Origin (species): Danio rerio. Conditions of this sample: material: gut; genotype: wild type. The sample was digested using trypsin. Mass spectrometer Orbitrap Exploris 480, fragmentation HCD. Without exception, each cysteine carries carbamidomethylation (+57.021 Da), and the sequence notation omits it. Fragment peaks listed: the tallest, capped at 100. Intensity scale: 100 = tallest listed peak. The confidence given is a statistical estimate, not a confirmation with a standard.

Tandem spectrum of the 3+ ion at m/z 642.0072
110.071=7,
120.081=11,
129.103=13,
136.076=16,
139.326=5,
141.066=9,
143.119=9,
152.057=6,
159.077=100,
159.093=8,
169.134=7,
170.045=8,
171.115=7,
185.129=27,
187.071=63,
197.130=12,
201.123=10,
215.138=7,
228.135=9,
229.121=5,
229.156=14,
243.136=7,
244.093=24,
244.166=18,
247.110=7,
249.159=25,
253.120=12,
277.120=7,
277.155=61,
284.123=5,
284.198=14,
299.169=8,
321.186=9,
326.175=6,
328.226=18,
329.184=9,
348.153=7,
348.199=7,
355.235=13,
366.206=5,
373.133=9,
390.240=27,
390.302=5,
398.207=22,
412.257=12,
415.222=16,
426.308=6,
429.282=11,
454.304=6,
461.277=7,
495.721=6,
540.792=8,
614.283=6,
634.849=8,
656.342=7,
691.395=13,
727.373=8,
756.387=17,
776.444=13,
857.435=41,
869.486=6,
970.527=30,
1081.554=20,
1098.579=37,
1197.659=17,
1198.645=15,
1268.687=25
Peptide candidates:
#1 DAGEGLLAVQITDPDGKPK | 99%
Modified residues: none; Formula: C83H138N22O30; Precursor mass error: +2.5 ppm; Bonds covered: 13 of 18; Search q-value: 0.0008; Precursor neutral mass: 1923.000 Da; Stretches of unproven order: D1-A2, G5-L6, P14-D15, G16-K17, P18-K19
Matched peaks:
ion	m/z
a(2)	159.077
b(2)	187.071
y(8)	857.435
y(10)	1098.579
y(9)	970.527
int(LA)	185.129
y(12)	1268.687
b(3)	244.093
int(PDGK)	398.207
y(10)-NH3	1081.554
y(2)	244.166
y(7)	756.387
y(11)	1197.659
int(GLL)	284.198
y(1)-H2O	129.103
y(13)^2	691.395
y(15)^2	776.444
y(3)-NH3	355.235
y(4)-NH3	412.257
int(IT-H2O)	197.130
y(4)	429.282
int(GL-CO)	143.119
y(6)^2	321.186
int(VQ)	228.135
b(4)	373.133
y(12)^2	634.849
b(8)	727.373
y(10)-H2O^2	540.792
int(IT)	215.138
int(GL)	171.115
y(17)^2	869.486